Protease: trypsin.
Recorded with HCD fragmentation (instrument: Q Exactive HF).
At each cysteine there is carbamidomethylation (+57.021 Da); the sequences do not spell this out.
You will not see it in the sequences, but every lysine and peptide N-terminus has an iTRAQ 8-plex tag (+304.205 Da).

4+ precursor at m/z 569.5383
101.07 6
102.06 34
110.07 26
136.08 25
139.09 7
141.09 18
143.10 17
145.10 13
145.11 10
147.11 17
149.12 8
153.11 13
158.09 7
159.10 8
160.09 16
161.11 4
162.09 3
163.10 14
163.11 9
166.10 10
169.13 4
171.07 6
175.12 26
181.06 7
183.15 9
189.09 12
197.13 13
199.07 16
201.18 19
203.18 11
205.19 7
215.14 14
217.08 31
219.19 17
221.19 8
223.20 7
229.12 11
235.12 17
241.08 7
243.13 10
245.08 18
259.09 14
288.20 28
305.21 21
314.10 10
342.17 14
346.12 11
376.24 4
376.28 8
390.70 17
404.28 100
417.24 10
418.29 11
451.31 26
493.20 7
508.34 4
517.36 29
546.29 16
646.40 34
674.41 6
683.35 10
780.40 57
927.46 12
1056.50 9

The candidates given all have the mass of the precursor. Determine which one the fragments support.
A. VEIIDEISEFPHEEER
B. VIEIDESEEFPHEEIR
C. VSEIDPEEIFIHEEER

Option B: VIEIDESEEFPHEEIR. Matched b and y ions stand at 3 for A, 13 for B and 2 for C.

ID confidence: confident, 99%
Fragment annotation: Imm-E at 102.06; Imm-H at 110.07; y(1)-NH3 at 158.09; y(1) at 175.12; internal ES-CO at 189.09; internal ES-H2O at 199.07; internal IE-CO at 215.14; internal ES at 217.08; internal ID at 229.12; internal PH at 235.12; internal EE-H2O at 241.08; internal IE at 243.13; internal DE at 245.08; internal EE at 259.09; y(2) at 288.20; y(5)^2 at 342.17; internal ESE at 346.12; a(1) at 376.28; y(6)^2 at 390.70; b(1) at 404.28; y(3) at 417.24; internal PHEE at 493.20; b(2) at 517.36; y(4) at 546.29; b(3) at 646.40; y(5) at 683.35; y(6) at 780.40; y(7) at 927.46; y(8) at 1056.50